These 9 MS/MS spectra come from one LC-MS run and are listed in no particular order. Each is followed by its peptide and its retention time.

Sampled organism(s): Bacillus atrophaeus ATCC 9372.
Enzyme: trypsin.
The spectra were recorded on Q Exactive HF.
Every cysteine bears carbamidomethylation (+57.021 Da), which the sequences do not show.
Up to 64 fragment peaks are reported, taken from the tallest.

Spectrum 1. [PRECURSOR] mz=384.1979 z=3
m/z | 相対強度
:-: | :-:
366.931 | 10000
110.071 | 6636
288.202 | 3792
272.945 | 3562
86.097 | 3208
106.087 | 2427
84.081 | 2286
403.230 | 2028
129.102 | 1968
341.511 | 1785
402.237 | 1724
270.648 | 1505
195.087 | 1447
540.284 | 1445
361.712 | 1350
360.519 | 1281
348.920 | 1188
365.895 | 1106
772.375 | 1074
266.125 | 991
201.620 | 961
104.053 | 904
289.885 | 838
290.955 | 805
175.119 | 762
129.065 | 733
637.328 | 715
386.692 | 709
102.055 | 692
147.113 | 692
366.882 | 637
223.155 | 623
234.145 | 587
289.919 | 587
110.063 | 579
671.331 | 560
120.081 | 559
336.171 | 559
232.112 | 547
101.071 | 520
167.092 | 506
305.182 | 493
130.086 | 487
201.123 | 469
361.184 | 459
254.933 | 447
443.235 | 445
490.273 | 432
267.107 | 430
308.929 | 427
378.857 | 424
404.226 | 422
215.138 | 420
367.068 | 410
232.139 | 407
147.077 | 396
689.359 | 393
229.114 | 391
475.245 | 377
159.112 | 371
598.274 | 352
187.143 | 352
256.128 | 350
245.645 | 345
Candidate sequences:
  AGHITMHDLR (confident)
Assignments: 175.119 -> y1; 288.202 -> y2; 403.230 -> y3; 540.284 -> y4; 270.648 -> y4++; 671.331 -> y5; 336.171 -> y5++; 772.375 -> y6; 386.692 -> y6++; 443.235 -> y7++; 341.511 -> y8+++; 360.519 -> y9+++; 129.065 -> b2; 266.125 -> b3; 101.071 -> a2; 86.097 -> Imm-L/I; 104.053 -> Imm-M; 110.071 -> Imm-H
Recorded at 27.2 min

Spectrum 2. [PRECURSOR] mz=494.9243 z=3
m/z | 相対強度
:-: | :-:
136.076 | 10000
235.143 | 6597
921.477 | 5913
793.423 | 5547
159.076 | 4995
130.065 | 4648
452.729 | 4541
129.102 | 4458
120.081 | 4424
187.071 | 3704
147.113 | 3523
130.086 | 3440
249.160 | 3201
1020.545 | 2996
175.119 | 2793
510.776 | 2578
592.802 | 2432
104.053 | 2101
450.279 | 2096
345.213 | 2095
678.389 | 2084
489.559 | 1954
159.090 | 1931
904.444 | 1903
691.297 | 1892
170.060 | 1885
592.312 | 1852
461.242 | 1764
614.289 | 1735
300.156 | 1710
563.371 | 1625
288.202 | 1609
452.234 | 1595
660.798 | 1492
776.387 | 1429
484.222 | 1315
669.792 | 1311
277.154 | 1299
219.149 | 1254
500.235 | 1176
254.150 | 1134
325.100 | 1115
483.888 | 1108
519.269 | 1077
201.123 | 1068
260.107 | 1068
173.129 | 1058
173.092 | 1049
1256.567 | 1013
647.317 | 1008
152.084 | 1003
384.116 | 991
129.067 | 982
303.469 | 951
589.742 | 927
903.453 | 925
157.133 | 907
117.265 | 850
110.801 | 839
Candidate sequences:
  DAIYVQDDIFKR (confident)
Assignments: 175.119 -> y1; 450.279 -> y3; 563.371 -> y4; 678.389 -> y5; 793.423 -> y6; 921.477 -> y7; 461.242 -> y7++; 1020.545 -> y8; 510.776 -> y8++; 592.312 -> y9++; 187.071 -> b2; 300.156 -> b3; 776.387 -> y6-NH3; 903.453 -> y7-H2O; 904.444 -> y7-NH3; 452.234 -> y7-H2O++; 452.729 -> y7-NH3++; 159.076 -> a2; 249.160 -> internal-IY-CO; 277.154 -> internal-IY; 120.081 -> Imm-F; 136.076 -> Imm-Y
Recorded at 86.8 min

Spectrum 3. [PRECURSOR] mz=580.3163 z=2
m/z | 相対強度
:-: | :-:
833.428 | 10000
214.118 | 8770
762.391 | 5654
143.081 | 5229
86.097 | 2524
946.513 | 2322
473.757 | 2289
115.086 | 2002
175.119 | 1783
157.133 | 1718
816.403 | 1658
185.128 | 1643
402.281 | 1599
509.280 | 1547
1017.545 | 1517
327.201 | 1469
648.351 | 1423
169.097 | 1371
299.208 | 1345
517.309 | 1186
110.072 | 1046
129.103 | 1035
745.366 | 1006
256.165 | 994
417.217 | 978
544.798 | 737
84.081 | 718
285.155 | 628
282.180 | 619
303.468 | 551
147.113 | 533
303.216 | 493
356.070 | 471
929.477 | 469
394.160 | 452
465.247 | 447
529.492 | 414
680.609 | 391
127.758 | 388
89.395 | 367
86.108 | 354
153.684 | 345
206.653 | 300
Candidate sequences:
  AAALANMDVKR (confident)
Assignments: 175.119 -> y1; 303.216 -> y2; 402.281 -> y3; 517.309 -> y4; 648.351 -> y5; 762.391 -> y6; 833.428 -> y7; 417.217 -> y7++; 946.513 -> y8; 473.757 -> y8++; 1017.545 -> y9; 509.280 -> y9++; 544.798 -> y10++; 143.081 -> b2; 214.118 -> b3; 327.201 -> b4; 745.366 -> y6-NH3; 816.403 -> y7-NH3; 929.477 -> y8-NH3; 465.247 -> y8-NH3++; 115.086 -> a2; 299.208 -> a4; 157.133 -> internal-AL-CO; 185.128 -> internal-AL; 256.165 -> internal-AAL; 84.081 -> Imm-K-NH3; 86.097 -> Imm-L/I
Recorded at 38.1 min

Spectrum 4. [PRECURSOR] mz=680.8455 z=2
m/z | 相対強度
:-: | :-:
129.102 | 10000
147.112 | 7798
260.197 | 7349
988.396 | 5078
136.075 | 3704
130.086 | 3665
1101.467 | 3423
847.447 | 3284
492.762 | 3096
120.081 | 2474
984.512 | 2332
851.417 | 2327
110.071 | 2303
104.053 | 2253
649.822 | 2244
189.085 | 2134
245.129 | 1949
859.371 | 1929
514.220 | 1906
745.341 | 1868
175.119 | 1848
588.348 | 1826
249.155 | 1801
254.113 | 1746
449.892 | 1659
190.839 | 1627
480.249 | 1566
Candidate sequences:
  TSTSHMVDEILK (confident)
Assignments: 147.112 -> y1; 260.197 -> y2; 847.447 -> y7; 984.512 -> y8; 492.762 -> y8++; 189.085 -> b2; 514.220 -> b5; 859.371 -> b8; 988.396 -> b9; 1101.467 -> b10; 129.102 -> y1-H2O; 130.086 -> y1-NH3; 104.053 -> Imm-M; 110.071 -> Imm-H
Recorded at 67.2 min

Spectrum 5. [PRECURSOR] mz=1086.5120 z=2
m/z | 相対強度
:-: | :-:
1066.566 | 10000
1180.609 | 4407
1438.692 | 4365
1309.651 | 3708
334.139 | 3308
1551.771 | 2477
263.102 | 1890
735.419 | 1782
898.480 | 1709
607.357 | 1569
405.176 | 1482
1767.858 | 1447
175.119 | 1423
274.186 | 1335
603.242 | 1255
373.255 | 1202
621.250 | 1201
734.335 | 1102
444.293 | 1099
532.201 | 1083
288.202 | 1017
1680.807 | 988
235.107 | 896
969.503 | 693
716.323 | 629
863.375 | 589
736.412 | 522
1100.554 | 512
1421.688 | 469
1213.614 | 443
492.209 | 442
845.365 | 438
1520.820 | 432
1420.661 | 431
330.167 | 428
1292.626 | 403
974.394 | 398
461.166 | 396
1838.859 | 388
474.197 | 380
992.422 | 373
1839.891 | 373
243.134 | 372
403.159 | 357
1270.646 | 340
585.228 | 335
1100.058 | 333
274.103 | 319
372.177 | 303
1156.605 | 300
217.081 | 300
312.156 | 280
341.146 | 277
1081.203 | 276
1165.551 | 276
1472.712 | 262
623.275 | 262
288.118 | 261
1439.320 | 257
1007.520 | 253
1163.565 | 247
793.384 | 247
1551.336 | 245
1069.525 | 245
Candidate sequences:
  DFAASELEENPAYQYAVVR (confident)
Assignments: 175.119 -> y1; 274.186 -> y2; 373.255 -> y3; 444.293 -> y4; 607.357 -> y5; 735.419 -> y6; 898.480 -> y7; 1066.566 -> y9; 1180.609 -> y10; 1309.651 -> y11; 1438.692 -> y12; 1551.771 -> y13; 1680.807 -> y14; 1767.858 -> y15; 263.102 -> b2; 334.139 -> b3; 405.176 -> b4; 492.209 -> b5; 621.250 -> b6; 734.335 -> b7; 863.375 -> b8; 992.422 -> b9; 1292.626 -> y11-NH3; 474.197 -> b5-H2O; 603.242 -> b6-H2O; 716.323 -> b7-H2O; 845.365 -> b8-H2O; 235.107 -> a2; 217.081 -> internal-SE; 243.134 -> internal-EL; 288.118 -> internal-ASE; 312.156 -> internal-SEL-H2O; 330.167 -> internal-SEL; 341.146 -> internal-ENP; 372.177 -> internal-ELE
Recorded at 110.7 min

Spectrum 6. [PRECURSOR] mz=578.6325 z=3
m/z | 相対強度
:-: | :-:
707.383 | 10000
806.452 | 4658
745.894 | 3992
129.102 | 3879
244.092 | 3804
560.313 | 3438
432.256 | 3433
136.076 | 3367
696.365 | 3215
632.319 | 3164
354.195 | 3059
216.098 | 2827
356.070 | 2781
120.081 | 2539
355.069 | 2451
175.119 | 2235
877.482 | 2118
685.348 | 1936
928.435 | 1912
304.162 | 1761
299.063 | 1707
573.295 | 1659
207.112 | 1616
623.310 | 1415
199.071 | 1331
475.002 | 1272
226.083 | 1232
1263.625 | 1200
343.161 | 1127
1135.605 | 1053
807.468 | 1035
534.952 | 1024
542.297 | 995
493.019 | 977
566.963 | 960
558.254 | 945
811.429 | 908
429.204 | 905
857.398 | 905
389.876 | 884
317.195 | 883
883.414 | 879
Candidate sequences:
  NEVKEQEAVFQKER (confident)
Assignments: 175.119 -> y1; 304.162 -> y2; 432.256 -> y3; 560.313 -> y4; 707.383 -> y5; 354.195 -> y5++; 806.452 -> y6; 877.482 -> y7; 1263.625 -> y10; 632.319 -> y10++; 696.365 -> y11++; 745.894 -> y12++; 244.092 -> b2; 343.161 -> b3; 857.398 -> b7; 429.204 -> b7++; 928.435 -> b8; 623.310 -> y10-H2O++; 226.083 -> b2-H2O; 216.098 -> a2; 120.081 -> Imm-F
Recorded at 33.7 min

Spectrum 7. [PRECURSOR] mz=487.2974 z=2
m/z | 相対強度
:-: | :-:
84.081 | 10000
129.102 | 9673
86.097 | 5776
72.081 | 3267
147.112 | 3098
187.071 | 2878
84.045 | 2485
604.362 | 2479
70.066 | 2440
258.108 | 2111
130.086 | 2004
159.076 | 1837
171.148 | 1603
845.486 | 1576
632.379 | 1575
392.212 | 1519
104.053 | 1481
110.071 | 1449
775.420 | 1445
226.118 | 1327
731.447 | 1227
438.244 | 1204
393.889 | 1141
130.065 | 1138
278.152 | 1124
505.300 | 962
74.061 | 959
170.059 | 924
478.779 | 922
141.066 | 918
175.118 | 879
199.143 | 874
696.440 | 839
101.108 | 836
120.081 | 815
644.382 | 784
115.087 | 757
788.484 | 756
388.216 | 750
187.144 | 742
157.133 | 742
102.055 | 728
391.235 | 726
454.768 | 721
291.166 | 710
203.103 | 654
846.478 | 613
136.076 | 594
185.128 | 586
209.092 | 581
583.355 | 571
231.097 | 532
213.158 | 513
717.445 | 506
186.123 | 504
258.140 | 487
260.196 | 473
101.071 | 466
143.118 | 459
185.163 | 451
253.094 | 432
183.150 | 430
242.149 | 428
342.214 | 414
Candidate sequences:
  KNVGLALMK (confident)
Assignments: 147.112 -> y1; 278.152 -> y2; 391.235 -> y3; 632.379 -> y6; 731.447 -> y7; 845.486 -> y8; 342.214 -> b3; 583.355 -> b6; 696.440 -> b7; 129.102 -> y1-H2O; 130.086 -> y1-NH3; 226.118 -> b2-NH3; 101.108 -> a1; 478.779 -> prec-NH3++; 242.149 -> internal-GLA; 72.081 -> Imm-V; 84.081 -> Imm-K-NH3; 86.097 -> Imm-L/I; 104.053 -> Imm-M
Probably mixed in: GEAIVITSGK, charge 2, m/z 487.78; its peaks: 187.071 -> b2; 258.108 -> b3; 291.166 -> y3; 392.212 -> y4; 505.300 -> y5; 604.362 -> y6; 717.445 -> y7; 788.484 -> y8
Recorded at 46.0 min

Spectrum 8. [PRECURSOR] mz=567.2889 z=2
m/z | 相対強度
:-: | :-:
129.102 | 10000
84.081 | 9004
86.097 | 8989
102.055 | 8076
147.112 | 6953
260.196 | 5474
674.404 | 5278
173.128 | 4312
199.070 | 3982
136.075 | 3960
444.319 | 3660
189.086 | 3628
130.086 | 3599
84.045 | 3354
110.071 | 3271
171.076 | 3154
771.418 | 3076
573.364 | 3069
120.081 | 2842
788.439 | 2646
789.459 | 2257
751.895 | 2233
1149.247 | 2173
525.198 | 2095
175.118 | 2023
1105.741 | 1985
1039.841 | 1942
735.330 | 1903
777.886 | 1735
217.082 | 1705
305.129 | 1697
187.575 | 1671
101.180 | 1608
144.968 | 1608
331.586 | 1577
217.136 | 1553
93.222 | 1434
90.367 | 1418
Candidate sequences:
  ESENTEAILK (confident)
Assignments: 147.112 -> y1; 260.196 -> y2; 444.319 -> y4; 573.364 -> y5; 674.404 -> y6; 788.439 -> y7; 217.082 -> b2; 129.102 -> y1-H2O; 130.086 -> y1-NH3; 771.418 -> y7-NH3; 199.070 -> b2-H2O; 102.055 -> a1; 189.086 -> a2; 84.045 -> Imm-E-H2O; 84.081 -> Imm-K-NH3; 86.097 -> Imm-L/I
Recorded at 46.3 min

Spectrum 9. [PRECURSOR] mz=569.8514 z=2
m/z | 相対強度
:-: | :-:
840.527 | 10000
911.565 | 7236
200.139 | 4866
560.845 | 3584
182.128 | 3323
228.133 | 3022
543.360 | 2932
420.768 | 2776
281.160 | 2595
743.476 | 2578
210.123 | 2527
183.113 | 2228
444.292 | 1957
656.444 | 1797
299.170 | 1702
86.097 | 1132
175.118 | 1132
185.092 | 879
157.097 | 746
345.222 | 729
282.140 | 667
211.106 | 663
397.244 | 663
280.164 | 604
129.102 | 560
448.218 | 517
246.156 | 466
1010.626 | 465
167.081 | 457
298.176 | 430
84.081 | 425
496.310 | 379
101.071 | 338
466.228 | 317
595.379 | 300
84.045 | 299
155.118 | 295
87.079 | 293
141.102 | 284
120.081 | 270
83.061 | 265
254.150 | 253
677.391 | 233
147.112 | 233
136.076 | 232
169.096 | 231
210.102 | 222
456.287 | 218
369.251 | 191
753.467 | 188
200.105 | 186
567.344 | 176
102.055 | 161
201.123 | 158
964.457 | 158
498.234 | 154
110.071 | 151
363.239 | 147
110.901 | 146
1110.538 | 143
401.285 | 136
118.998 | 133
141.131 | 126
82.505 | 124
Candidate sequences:
  QVAPSLVVVAR (confident)
Assignments: 175.118 -> y1; 246.156 -> y2; 345.222 -> y3; 444.292 -> y4; 543.360 -> y5; 656.444 -> y6; 743.476 -> y7; 840.527 -> y8; 420.768 -> y8++; 911.565 -> y9; 456.287 -> y9++; 1010.626 -> y10; 228.133 -> b2; 299.170 -> b3; 363.239 -> y7-H2O++; 210.123 -> b2-H2O; 211.106 -> b2-NH3; 281.160 -> b3-H2O; 466.228 -> b5-NH3; 677.391 -> b7-H2O; 101.071 -> a1; 200.139 -> a2; 560.845 -> prec-H2O++; 141.102 -> internal-AP-CO; 157.097 -> internal-PS-CO; 167.081 -> internal-PS-H2O; 169.096 -> internal-AP; 183.113 -> internal-SL-H2O; 185.092 -> internal-PS; 201.123 -> internal-SL; 280.164 -> internal-PSL-H2O; 298.176 -> internal-PSL; 369.251 -> internal-VVVA; 397.244 -> internal-PSLV; 496.310 -> internal-PSLVV; 595.379 -> internal-PSLVVV; 84.045 -> Imm-Q-NH3; 86.097 -> Imm-L/I
Recorded at 74.8 min